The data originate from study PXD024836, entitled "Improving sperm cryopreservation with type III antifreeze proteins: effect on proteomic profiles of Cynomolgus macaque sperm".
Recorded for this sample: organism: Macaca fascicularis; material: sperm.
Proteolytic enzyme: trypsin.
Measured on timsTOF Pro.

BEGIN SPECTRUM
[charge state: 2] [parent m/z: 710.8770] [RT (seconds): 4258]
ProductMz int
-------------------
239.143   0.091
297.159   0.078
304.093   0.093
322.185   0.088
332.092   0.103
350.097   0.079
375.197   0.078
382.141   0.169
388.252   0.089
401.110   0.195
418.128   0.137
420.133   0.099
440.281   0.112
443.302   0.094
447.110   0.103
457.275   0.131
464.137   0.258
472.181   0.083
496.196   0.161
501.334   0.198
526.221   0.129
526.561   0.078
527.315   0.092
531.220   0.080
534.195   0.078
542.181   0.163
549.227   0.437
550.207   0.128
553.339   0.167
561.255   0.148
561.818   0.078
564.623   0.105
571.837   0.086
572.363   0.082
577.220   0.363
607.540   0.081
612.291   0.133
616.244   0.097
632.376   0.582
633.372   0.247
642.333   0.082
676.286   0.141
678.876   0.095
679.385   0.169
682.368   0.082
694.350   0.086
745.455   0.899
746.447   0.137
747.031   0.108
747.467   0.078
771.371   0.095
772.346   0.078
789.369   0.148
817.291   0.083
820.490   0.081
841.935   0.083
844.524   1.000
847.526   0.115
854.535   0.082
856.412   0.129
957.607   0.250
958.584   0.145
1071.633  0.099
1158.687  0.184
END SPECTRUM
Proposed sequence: DM(+15.99)SNIVLMLIQK
ID confidence: secure, 99%
Monoisotopic mass: 1419.7466 Da | Observed mass: 1419.739 Da | Order not fixed by the main ion series: D1-M2, I10-K12
Explained peaks: 388.252: y3, 501.334: y4, 632.376: y5, 745.455: y6, 844.524: y7, 957.607: y8, 1071.633: y9, 1158.687: y10, 350.097: b3, 464.137: b4, 577.220: b5, 676.286: b6, 789.369: b7, 332.092: b3-H2O, 447.110: b4-NH3, 612.291: b6-CH4SO, 771.371: b7-H2O, 772.346: b7-NH3, 856.412: b8-CH4SO, 549.227: a5, 678.876: precursor-CH4SO^2, 440.281: internal-NIVL